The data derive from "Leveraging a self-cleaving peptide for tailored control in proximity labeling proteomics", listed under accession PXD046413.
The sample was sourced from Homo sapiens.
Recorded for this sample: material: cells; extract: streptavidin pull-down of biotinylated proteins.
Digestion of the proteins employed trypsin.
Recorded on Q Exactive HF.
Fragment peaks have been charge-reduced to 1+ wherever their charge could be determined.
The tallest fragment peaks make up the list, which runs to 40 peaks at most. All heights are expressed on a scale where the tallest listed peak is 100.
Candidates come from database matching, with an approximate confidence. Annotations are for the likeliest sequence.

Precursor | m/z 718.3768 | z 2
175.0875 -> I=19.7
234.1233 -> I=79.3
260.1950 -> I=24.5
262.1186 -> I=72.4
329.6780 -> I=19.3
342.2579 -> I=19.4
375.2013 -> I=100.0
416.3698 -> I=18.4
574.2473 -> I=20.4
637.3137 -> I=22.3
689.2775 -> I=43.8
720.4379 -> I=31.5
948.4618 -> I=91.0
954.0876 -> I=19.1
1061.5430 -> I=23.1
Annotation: 234.1233 a2, 260.1950 y2, 262.1186 b2, 375.2013 b3, 574.2473 internal PDVFD, 637.3137 y5, 689.2775 internal PDVFDD, 948.4618 y8, 1061.5430 b9
Candidates, best first:
1. NFLLPDVFDDLK, probability 0.99
Monoisotopic mass: 1434.7395 Da
Precursor error: -0.3 ppm
Intensity explained: 79%
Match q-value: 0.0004
Protein match: Lymphoid-specific helicase (HELLS, Q9NRZ9)
Location: 398-409
Precursor neutral mass: 1434.739 Da
Termini: one end was not made by the enzyme
Order taken from the database: N1-F2, P5-V7, F8-D9, L11-K12